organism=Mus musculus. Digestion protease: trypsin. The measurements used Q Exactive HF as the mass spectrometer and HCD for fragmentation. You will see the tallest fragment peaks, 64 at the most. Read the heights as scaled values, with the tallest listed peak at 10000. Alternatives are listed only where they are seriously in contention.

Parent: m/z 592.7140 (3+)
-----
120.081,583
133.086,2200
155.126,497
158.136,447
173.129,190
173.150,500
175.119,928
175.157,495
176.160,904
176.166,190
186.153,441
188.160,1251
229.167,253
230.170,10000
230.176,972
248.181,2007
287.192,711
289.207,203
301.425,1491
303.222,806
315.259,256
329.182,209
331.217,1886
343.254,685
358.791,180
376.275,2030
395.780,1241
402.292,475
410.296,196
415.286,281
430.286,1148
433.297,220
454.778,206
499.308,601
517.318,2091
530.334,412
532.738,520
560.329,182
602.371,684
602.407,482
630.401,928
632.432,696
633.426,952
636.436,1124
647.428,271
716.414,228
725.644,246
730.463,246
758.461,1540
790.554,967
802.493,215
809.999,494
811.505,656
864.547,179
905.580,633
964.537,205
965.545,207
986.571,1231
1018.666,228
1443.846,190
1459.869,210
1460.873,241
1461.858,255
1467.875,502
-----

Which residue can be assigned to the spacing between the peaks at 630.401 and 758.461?
A gap of 128.060 fits glutamine (Q), residue mass 128.059.

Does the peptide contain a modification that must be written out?
Yes. On the peptide: a TMT 6/10/11-plex tag on the N-terminus, a TMT 6/10/11-plex tag on K9 and a TMT 6/10/11-plex tag on K10.

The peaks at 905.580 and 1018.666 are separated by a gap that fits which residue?
Difference 113.086, in line with leucine or isoleucine (L/I) (residue mass 113.084).

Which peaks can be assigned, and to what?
{"y(1)": 376.275, "y(3)": 790.554, "y(3)++": 395.780, "y(4)": 905.580, "y(5)": 1018.666, "b(1)": 331.217, "b(2)": 430.286, "b(3)": 517.318, "b(4)": 630.401, "b(5)": 758.461, "b(7)": 986.571, "b(3)-H2O": 499.308, "a(1)": 303.222, "a(2)": 402.292, "a(4)": 602.407, "a(5)": 730.463, "internal SLQ": 329.182, "tag ion": 230.170}

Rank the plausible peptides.
(+229.16)-TVSLQIDGK(+229.16)K(+229.16)
ID confidence: 98%

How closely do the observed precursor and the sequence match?
By calculation the m/z is 592.7114, which means an error of +4.3 ppm.

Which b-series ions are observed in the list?
b1, b2, b3, b4, b5 and b7.